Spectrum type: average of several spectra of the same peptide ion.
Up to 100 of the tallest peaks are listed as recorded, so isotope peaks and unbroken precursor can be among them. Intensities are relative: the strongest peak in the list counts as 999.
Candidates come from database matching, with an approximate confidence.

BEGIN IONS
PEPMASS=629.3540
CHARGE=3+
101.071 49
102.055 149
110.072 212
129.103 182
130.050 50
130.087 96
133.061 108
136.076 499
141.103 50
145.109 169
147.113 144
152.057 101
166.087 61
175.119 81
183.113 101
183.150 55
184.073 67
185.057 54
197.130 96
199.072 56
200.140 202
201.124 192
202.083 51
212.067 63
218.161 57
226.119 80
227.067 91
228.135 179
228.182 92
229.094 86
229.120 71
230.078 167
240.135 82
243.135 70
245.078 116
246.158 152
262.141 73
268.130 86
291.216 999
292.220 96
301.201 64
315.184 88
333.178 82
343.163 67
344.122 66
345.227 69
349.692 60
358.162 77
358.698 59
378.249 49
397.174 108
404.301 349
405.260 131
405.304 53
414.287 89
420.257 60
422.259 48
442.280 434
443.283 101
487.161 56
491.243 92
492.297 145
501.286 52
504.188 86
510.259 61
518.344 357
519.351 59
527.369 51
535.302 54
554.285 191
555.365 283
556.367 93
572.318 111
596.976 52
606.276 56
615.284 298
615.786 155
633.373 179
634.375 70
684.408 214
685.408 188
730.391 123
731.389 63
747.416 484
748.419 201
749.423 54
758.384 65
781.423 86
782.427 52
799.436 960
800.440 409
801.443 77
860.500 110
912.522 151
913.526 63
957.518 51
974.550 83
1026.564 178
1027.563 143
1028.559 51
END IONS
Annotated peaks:
y1 291.216
y2 404.301
y3 518.344
y4 633.373
y5 747.416
y6 860.500
y7 974.550
b1 246.158
b3 442.280
b4 555.365
b5 684.408
b6 799.436
b7 912.522
b8 1026.564
y5-NH3 730.391
y7-NH3 957.518
b6-H2O 781.423
a1 218.161
a3 414.287
a4 527.369
int. PV 197.130
int. IN-CO 200.140
int. DI-CO 201.124
int. ND-CO 202.083
int. ED-H2O 227.067
int. IN 228.135
int. DI 229.120
int. ND 230.078
int. LE 243.135
int. ED 245.078
int. DIN 343.163
int. NDN 344.122
int. LED 358.162
int. PVLED 554.285
immonium E 102.055
whole tag 145.109
y1 isotope 292.220
y2 isotope 405.304
b3 isotope 443.283
y3 isotope 519.351
b4 isotope 556.367
y4 isotope 634.375
b5 isotope 685.408
y5-NH3 isotope 731.389
y5 isotope 748.419
y5 2nd isotope 749.423
b6-H2O isotope 782.427
b6 isotope 800.440
b6 2nd isotope 801.443
b7 isotope 913.526
b8 isotope 1027.563
b8 2nd isotope 1028.559
Candidates, best first:
1) (itraq4)-TPVLEDININDNIK(itraq4) [99%]
Modifications: an iTRAQ 4-plex tag on the N-terminus and an iTRAQ 4-plex tag on K14
Elemental formula: C77[13C]6H140N20[15N]2O27
Intensity explained: 66%
Bonds covered: 12 of 13

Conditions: Organism(s): Plasmodium falciparum. Fragment ions were generated by HCD.